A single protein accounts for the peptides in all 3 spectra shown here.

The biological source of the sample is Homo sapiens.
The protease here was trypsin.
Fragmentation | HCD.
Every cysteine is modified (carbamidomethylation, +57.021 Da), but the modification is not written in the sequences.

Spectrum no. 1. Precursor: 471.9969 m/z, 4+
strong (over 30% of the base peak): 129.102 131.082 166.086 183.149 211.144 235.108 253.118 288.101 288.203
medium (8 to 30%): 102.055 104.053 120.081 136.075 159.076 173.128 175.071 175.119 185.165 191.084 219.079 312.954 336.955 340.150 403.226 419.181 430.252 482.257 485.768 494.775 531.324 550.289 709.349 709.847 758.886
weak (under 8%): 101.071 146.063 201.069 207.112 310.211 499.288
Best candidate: SAPIVGDQEQ[+0.9840]AEKKDLR
Confidence: very likely, 90%
Other candidates: SAPIVGDQ[+0.9840]EQAEKKDLR (long shot, 10%)
Fragment assignments (best match):
101.071	Imm-Q
102.055	Imm-E
131.082	a2
159.076	b2
175.119	y1
288.203	y2
310.211	internal PIV
403.226	y3
430.252	y7++
482.257	internal PIVGD
485.768	y8-H2O++
494.775	y8++
531.324	y4
550.289	y9-H2O++
709.349	y12++
709.847	y12++ isotope
758.886	y13++

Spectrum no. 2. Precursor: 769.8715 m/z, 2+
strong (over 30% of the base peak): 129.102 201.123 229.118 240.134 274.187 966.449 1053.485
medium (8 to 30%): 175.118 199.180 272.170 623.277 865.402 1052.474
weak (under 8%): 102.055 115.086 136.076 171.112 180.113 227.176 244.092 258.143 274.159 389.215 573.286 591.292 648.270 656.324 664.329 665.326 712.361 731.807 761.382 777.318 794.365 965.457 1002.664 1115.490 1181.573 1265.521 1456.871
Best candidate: DLEKSTAEFQ[+0.9840]DVR
Confidence: near certain, 99%
Other candidates: none in contention
Fragment assignments:
102.055	Imm-E
175.118	y1
201.123	a2
229.118	b2
240.134	internal EK-H2O
258.143	internal EK
274.187	y2
389.215	y3
573.286	b5
591.292	y10++
656.324	b6-H2O
665.326	y5
712.361	y12++
794.365	y6
865.402	y7
966.449	y8
1053.485	y9
1181.573	y10

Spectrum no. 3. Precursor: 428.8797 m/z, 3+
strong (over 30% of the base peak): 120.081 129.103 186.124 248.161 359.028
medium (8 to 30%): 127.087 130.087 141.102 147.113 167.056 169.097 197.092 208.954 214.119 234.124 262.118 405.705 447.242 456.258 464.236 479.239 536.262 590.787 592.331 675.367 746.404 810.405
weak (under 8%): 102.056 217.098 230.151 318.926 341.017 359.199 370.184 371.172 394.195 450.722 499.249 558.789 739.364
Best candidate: NVNFAM[+15.9949]KSETK
Confidence: near certain, 99%
Other candidates: none in contention
Fragment assignments:
102.056	Imm-E
120.081	Imm-F
129.103	y1-H2O
130.087	y1-NH3
147.113	y1
186.124	a2
197.092	b2-NH3
214.119	b2
230.151	y2-H2O
234.124	internal NF-CO
248.161	y2
262.118	internal NF
370.184	y6++
405.705	y7++
447.242	y8-CH4SO++
464.236	y4
479.239	y8++
536.262	y9++
592.331	y5
675.367	y6-CH4SO
739.364	y6
746.404	y7-CH4SO
810.405	y7

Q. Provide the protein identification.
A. A-kinase anchor protein 3 (AKAP3, O75969).

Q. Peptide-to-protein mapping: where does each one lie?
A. DLEKSTAEFQDVR (48-60), NVNFAMKSETK (419-429), SAPIVGDQEQAEKKDLR (575-591).

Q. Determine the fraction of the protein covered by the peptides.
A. 41 of its 853 residues (5%).